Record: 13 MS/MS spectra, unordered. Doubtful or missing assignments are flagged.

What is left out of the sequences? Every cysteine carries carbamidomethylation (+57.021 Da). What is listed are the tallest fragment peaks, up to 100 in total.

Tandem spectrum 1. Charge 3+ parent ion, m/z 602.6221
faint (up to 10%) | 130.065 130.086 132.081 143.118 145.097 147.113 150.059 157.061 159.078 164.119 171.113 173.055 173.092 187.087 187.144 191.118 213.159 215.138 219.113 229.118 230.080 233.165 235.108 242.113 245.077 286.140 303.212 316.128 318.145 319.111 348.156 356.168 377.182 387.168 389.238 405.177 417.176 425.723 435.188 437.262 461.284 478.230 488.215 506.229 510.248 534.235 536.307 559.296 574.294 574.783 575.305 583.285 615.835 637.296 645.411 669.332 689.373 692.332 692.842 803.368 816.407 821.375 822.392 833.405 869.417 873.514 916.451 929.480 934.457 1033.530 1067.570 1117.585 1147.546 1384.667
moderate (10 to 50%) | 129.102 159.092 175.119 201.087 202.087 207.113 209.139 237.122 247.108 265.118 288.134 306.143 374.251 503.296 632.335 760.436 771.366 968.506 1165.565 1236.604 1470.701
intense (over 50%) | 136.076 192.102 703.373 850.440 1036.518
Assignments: 136.08: Imm-Y, 145.10: internal TA-CO, 159.09: Imm-W, 173.09: internal TA, 175.12: y1, 191.12: internal FA-CO, 201.09: internal AE, 207.11: internal SF-CO, 219.11: internal FA, 235.11: internal SF, 237.12: a2, 247.11: b2-H2O, 265.12: b2, 288.13: internal EW-CO, 303.21: y2, 306.14: internal ASF, 316.13: internal EW, 318.15: b3-H2O, 348.16: internal FAE, 374.25: y3, 377.18: internal ASFA, 387.17: internal AEW, 405.18: b4-H2O, 425.72: y7++, 435.19: internal SFAE, 503.30: y4, 510.25: y8-NH3++, 534.24: internal FAEW, 583.29: y9++, 632.34: y5, 692.33: y11++, 703.37: y6, 771.37: y13++, 833.41: y7-NH3, 850.44: y7, 1036.52: y8, 1147.55: y9-H2O, 1165.57: y9, 1236.60: y10, 1470.70: y12
Top candidate: YTASFAEWFAEEAKR
Probability: 99%
Calculated monoisotopic mass: 1804.8420 Da
Share of listed intensity explained: 66%
Observed mass: 1804.844 Da

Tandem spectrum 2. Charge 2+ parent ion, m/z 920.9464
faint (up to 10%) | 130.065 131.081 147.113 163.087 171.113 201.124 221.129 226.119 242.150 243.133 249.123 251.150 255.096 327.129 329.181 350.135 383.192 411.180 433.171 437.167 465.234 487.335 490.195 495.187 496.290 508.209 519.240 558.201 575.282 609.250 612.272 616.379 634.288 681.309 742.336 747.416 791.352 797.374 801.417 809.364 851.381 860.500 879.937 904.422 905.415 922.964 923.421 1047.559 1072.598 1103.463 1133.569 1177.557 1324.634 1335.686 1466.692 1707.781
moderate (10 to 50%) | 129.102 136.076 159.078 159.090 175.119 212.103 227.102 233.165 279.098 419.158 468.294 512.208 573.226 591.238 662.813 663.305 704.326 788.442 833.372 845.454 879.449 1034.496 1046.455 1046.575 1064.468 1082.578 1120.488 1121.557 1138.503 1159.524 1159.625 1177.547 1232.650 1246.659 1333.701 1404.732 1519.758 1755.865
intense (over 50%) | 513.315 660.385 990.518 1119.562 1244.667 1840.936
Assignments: 131.08: a2, 136.08: Imm-Y, 159.08: b2, 175.12: y1, 226.12: internal PQ, 242.15: internal QI, 243.13: internal LE, 279.10: internal YD, 350.14: internal AYD, 419.16: b4-H2O, 437.17: b4, 490.20: b5-H2O, 496.29: y4-NH3, 508.21: b5, 513.32: y4, 591.24: b6-H2O, 609.25: b6, 660.39: y5, 704.33: b7-H2O, 788.44: y6, 833.37: b8-H2O, 851.38: b8, 990.52: y8, 1119.56: y9, 1232.65: y10, 1333.70: y11, 1404.73: y12, 1519.76: y13
Top candidate: SAYDATLEAMQFPQIR
Probability: 99%
Calculated monoisotopic mass: 1839.8825 Da
Share of listed intensity explained: 46%
Observed mass: 1839.878 Da

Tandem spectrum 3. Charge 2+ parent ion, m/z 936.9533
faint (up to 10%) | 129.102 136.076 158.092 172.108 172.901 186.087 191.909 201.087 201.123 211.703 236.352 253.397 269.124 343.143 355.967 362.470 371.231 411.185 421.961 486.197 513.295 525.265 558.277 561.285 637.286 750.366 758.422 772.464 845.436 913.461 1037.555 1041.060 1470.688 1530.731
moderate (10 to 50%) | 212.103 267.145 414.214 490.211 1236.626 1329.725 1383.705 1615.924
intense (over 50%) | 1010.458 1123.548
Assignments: 129.10: y1-H2O, 136.08: Imm-Y, 212.10: b3, 343.14: b4, 490.21: b5, 525.27: y4, 637.29: b6, 750.37: b7, 845.44: b8-H2O, 1010.46: y8, 1123.55: y9, 1236.63: y10, 1383.71: y11
Top candidate: GPGMFFILPCIDSYQK
Probability: 90%
Calculated monoisotopic mass: 1871.8950 Da
Share of listed intensity explained: 59%
Observed mass: 1871.892 Da

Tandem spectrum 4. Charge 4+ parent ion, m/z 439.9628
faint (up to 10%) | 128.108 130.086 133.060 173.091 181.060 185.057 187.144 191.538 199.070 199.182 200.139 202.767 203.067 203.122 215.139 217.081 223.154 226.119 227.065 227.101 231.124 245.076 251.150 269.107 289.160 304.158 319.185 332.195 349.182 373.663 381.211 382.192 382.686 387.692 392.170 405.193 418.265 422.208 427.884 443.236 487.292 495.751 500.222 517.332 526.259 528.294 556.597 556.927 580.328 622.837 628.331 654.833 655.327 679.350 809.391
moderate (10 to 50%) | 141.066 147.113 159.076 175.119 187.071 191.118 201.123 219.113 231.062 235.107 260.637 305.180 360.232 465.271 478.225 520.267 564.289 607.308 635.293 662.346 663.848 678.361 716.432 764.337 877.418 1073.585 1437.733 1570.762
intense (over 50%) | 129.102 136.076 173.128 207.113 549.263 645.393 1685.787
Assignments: 129.10: y1-H2O, 130.09: y1-NH3, 147.11: y1, 159.08: a2, 187.07: b2, 260.64: y4++, 360.23: y3, 373.66: y6-H2O++, 495.75: y8++, 520.27: y4, 564.29: y9++, 628.33: y10++, 635.29: y5, 663.85: y11++, 764.34: y6, 877.42: y7, 1437.73: y12-H2O, 1570.76: y13, 1685.79: y14
Top candidate: ADDEAKHLLEDCGRK
Probability: 99%
Calculated monoisotopic mass: 1755.8210 Da
Share of listed intensity explained: 28%
Observed mass: 1755.822 Da

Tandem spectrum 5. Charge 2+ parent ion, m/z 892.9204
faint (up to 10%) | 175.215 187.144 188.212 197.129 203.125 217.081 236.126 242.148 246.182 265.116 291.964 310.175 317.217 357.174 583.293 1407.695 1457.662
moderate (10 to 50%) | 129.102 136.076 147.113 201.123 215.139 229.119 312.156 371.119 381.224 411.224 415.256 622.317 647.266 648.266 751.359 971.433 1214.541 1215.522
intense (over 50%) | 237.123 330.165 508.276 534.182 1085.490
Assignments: 129.10: y1-H2O, 136.08: Imm-Y, 147.11: y1, 187.14: a2, 197.13: b2-H2O, 201.12: internal DL-CO, 215.14: b2, 217.08: internal TD, 229.12: internal DL, 237.12: internal TY-CO, 242.15: internal LQ, 265.12: internal TY, 310.18: y2, 312.16: b3-H2O, 330.17: b3, 357.17: internal DLQ, 411.22: y3, 508.28: y4, 622.32: y5, 751.36: y6, 1085.49: y9, 1214.54: y10, 1457.66: b13-H2O
Top candidate: LTDLQENGYENPTYK
Probability: 99%
Calculated monoisotopic mass: 1783.8265 Da
Share of listed intensity explained: 61%
Observed mass: 1783.826 Da

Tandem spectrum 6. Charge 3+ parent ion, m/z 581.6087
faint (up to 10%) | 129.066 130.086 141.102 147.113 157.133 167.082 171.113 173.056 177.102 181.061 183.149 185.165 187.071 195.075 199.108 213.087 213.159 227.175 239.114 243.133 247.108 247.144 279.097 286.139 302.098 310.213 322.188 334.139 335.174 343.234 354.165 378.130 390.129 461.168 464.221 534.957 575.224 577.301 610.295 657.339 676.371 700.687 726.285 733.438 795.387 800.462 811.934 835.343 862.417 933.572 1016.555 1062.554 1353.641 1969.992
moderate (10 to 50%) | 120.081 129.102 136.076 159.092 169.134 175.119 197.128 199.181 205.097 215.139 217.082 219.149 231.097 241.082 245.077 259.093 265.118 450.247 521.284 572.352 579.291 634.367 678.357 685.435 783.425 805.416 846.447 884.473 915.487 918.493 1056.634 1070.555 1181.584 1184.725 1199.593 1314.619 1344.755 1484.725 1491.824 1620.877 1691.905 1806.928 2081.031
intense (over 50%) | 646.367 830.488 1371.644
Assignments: 120.08: Imm-F, 159.09: Imm-W, 175.12: y1, 231.10: a2, 241.08: b2-H2O, 259.09: b2, 286.14: internal LGD, 302.10: internal GDE, 322.19: y2, 354.17: b3-H2O, 646.37: y5, 783.43: y6, 884.47: y7, 1070.56: y8, 1181.58: y9-H2O, 1199.59: y9, 1314.62: y10, 1353.64: y11-H2O, 1371.64: y11, 1484.73: y12
Top candidate: EELGDEWTHPNLFR
Probability: 99%
Calculated monoisotopic mass: 1741.8060 Da
Share of listed intensity explained: 34%
Observed mass: 1741.804 Da

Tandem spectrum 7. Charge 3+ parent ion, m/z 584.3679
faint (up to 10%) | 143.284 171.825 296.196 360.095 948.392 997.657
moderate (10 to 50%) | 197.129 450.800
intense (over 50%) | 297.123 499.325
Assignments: 197.13: b2-H2O, 296.20: y5++, 450.80: y8++, 499.33: y9++, 997.66: y9
Top candidate: ITMLPVVPPIVLFLAK
Probability: 60%
Observed mass: 1750.082 Da

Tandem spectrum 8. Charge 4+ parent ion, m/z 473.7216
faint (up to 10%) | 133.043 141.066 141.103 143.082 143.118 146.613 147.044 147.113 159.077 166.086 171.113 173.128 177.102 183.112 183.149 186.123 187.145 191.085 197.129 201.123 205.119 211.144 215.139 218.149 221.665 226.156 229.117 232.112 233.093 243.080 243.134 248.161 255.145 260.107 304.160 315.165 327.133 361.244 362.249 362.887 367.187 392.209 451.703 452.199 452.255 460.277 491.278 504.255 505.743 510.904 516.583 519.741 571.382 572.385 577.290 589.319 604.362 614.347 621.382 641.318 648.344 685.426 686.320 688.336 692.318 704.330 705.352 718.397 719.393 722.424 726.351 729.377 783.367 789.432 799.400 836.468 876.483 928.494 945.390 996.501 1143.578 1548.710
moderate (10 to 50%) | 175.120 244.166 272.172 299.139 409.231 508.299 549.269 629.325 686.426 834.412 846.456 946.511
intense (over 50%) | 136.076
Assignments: 133.04: Imm-C(cam), 136.08: Imm-Y, 141.07: internal GT-H2O, 159.08: internal GT, 175.12: y1, 187.15: internal TL-CO, 197.13: internal TL-H2O, 205.12: y3++, 215.14: internal TL, 255.15: y2-NH3, 272.17: y2, 299.14: a2, 327.13: b2, 392.21: y3-NH3, 409.23: y3, 491.28: y4-NH3, 508.30: y4, 604.36: y5-NH3, 621.38: y5, 722.42: y6, 726.35: y13++, 783.37: y14++, 836.47: y8, 996.50: y9, 1143.58: y10, 1548.71: y14-NH3
Top candidate: YYNGNHFCGGTLVHPR
Probability: 99%
Calculated monoisotopic mass: 1890.8584 Da
Share of listed intensity explained: 53%
Observed mass: 1890.857 Da

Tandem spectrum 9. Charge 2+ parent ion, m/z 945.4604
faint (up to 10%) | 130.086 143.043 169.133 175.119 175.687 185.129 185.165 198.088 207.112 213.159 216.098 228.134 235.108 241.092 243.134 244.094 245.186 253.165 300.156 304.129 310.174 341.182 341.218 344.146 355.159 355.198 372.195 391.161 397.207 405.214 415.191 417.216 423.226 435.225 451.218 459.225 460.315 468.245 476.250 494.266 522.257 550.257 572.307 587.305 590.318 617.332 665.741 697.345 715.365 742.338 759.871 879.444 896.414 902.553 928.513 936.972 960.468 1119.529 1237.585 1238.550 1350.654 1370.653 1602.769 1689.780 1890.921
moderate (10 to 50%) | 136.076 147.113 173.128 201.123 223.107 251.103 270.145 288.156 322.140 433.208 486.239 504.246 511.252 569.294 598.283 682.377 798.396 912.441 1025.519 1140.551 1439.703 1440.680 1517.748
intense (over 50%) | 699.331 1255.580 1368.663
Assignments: 130.09: y1-NH3, 136.08: Imm-Y, 147.11: y1, 173.13: a2, 185.13: internal AL, 201.12: b2, 207.11: internal YA-CO, 223.11: internal SY-CO, 228.13: internal LN, 235.11: internal YA, 251.10: internal SY, 270.15: b3-H2O, 288.16: b3, 300.16: internal ALD, 304.13: internal SYA-H2O, 310.17: y2, 322.14: internal SYA, 344.15: internal LDD, 397.21: y3, 423.23: a4, 433.21: b4-H2O, 435.23: internal LSYA, 451.22: b4, 504.25: b5-H2O, 511.25: y4, 522.26: b5, 598.28: y5, 617.33: b6-H2O, 699.33: y6, 798.40: y7, 912.44: y8, 960.47: b9-H2O, 1025.52: y9, 1140.55: y10, 1238.55: y11-NH3, 1255.58: y11, 1350.65: y12-H2O, 1368.66: y12, 1439.70: y13, 1602.77: y14, 1689.78: y15
Top candidate: SLSYALDDLNVTSNSYK
Probability: 99%
Calculated monoisotopic mass: 1888.9054 Da
Share of listed intensity explained: 76%
Observed mass: 1888.906 Da

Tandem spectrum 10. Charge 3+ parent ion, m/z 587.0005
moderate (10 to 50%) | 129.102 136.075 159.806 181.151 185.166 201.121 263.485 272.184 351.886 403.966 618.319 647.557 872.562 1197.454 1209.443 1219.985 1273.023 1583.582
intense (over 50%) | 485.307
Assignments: 129.10: y1-H2O, 201.12: b2, 485.31: y9++, 872.56: y8
Top candidate: VTDFPMVPPLALFLAK
Probability: 60%
Observed mass: 1757.980 Da

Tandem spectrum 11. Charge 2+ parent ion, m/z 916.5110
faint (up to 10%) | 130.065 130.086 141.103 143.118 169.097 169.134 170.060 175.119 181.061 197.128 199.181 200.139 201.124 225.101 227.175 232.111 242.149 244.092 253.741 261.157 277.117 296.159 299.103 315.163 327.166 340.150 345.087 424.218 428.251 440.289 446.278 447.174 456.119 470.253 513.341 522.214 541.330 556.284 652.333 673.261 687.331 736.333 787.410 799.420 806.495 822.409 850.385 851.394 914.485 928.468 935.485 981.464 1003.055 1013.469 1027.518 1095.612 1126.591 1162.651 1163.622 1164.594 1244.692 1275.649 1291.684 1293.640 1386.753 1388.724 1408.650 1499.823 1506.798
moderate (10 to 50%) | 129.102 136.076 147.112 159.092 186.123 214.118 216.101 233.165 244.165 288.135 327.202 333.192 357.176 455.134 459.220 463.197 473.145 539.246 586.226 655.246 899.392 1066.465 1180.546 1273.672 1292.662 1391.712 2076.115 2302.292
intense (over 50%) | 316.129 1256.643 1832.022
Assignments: 129.10: y1-H2O, 130.09: y1-NH3, 147.11: y1, 159.09: Imm-W, 200.14: b2, 315.16: b3, 333.19: y2, 428.25: b4, 446.28: y3, 513.34: a5, 541.33: b5, 799.42: b7, 928.47: b8, 1027.52: b9, 1126.59: b10, 1162.65: y9, 1256.64: b11-NH3, 1273.67: b11, 1291.68: y10, 1386.75: b12, 1499.82: b13, 1832.02: parent
Top candidate: KADLLEEEVVFLIWK
Probability: 99%
Calculated monoisotopic mass: 1831.0131 Da
Share of listed intensity explained: 32%
Observed mass: 1831.007 Da

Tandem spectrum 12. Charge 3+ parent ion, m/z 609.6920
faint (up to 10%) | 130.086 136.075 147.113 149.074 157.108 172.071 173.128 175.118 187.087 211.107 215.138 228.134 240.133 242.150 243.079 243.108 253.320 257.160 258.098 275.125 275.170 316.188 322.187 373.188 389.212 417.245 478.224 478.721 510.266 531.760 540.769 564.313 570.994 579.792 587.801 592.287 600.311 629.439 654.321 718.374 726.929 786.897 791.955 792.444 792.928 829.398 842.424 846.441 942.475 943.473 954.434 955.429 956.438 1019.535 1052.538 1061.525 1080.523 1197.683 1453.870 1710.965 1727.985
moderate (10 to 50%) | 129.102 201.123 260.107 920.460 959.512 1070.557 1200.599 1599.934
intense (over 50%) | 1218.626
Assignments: 129.10: y1-H2O, 130.09: y1-NH3, 147.11: y1, 211.11: b2-NH3, 228.13: b2, 629.44: y5, 726.93: y13++, 791.96: y14-NH3++, 1070.56: b10, 1599.93: y14, 1710.97: y15-NH3, 1727.99: y15
Top candidate: VQFGRPLASNQLIQKK
Probability: 90%
Calculated monoisotopic mass: 1826.0527 Da
Share of listed intensity explained: 22%
Observed mass: 1826.054 Da

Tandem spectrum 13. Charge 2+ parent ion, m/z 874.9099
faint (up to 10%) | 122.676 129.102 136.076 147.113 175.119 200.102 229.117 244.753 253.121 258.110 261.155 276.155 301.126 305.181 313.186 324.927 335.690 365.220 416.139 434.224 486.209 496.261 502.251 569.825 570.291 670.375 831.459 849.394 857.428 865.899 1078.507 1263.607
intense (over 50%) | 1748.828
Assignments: 129.10: y1-H2O, 147.11: y1, 229.12: b2, 261.16: y2, 865.90: parent-H2O++, 1078.51: y9, 1263.61: y12
Top candidate: LDEQGGATQAQM(+15.99)ELNK
Probability: 90%
Calculated monoisotopic mass: 1747.8047 Da
Share of listed intensity explained: 11%
Observed mass: 1747.805 Da

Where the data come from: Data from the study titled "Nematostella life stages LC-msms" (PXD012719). Sample origin: Nematostella vectensis. The digest was prepared with trypsin. Acquired on Q Exactive. The software merged each recognised isotope cluster into one peak at charge 1.